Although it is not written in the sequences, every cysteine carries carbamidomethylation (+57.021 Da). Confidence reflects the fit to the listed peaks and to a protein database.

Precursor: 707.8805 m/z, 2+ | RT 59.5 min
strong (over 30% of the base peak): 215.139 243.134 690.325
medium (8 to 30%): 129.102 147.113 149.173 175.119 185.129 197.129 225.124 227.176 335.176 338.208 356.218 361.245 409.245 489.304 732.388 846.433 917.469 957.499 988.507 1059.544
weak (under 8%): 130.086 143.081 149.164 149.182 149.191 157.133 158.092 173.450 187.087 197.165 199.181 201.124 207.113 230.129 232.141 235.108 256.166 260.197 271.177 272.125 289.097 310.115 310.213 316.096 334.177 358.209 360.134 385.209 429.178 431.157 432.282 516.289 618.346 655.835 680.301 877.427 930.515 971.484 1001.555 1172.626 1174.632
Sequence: ELIAAANNEGATIK (0.99)
Chemical formula: C60H103N17O22
Monoisotopic mass: 1413.7464 Da
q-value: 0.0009
Protein match: Small ribosomal subunit protein uS7 (rpsG, Q8RIM0)
Precursor neutral mass: 1413.746 Da
Order taken from the database: E1-L2
Fragment assignments:
y1-H2O: 129.102
y1-NH3: 130.086
int AA: 143.081
y1: 147.113
int IA-CO: 157.133
int IA: 185.129
int LI-CO: 199.181
a2: 215.139
b2-H2O: 225.124
int LI: 227.176
b2: 243.134
int IAA: 256.166
y2: 260.197
b3-H2O: 338.208
b3: 356.218
y3: 361.245
b4-H2O: 409.245
y4: 432.282
y5: 489.304
y6: 618.346
y7: 732.388
y8: 846.433
y9: 917.469
y10-NH3: 971.484
y10: 988.507
y11: 1059.544
y12: 1172.626

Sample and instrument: Sample species: Fusobacterium nucleatum subsp. nucleatum ATCC 23726. Sample conditions: strain: ATCC 23726; material: cells; genome: NZ_CP028109.1. Peptides were produced with trypsin as the protease. Instrument and fragmentation method: Orbitrap Fusion, HCD.